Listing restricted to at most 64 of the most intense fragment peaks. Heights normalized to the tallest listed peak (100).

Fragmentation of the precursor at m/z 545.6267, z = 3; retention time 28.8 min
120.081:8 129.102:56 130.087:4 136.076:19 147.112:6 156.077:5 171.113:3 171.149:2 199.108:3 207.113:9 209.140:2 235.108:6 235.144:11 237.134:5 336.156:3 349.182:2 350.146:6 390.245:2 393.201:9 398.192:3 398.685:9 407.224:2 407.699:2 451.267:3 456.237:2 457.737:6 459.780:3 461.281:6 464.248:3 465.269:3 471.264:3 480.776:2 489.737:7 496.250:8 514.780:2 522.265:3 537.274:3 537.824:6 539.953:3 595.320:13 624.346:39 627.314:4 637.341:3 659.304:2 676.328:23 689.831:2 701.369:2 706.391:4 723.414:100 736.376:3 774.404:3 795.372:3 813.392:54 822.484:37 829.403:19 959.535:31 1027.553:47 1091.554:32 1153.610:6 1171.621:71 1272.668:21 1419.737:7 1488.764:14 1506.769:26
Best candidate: KSFTPDHVVYARSK [almost certain]
PTMs: none | Formula: C74H115N21O21 | Intensity explained: 74% | Cleavages seen: 12 of 13 | Protein match: Caveolae-associated protein 1 (CAVIN1, Q6NZI2) | Location: 299-312 | Organism: Homo sapiens | Order taken from the database: P5-D6
Fragment annotation: 120.081 F immonium, 129.102 y1-H2O, 130.087 y1-NH3, 136.076 Y immonium, 147.112 y1, 199.108 b2-NH3, 207.113 internal-SF-CO, 209.140 internal-HV-CO, 235.108 internal-SF, 237.134 internal-HV, 336.156 internal-SFT, 350.146 internal-PDH, 390.245 y3, 398.192 b7-H2O++, 398.685 b7-NH3++, 461.281 y4, 464.248 b4, 471.264 y8-H2O++, 539.953 precursor-NH3+++, 624.346 y5, 659.304 b6-NH3, 676.328 b6, 701.369 b12++, 706.391 y6-NH3, 723.414 y6, 736.376 b13-NH3++, 795.372 b7-H2O, 813.392 b7, 822.484 y7, 959.535 y8, 1153.610 y10-H2O, 1171.621 y10, 1272.668 y11, 1419.737 y12, 1488.764 b13, 1506.769 y13

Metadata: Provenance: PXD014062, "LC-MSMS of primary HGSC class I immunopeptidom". Sample origin: Homo sapiens. Experimental condition: material: ovarian tumor tissue; clinical group: high-grade serous ovarian carcinoma; extract: MHC class I immunoprecipitated peptides (W6/32). Enzyme field: none; sample not digested. Instrument | Q Exactive HF.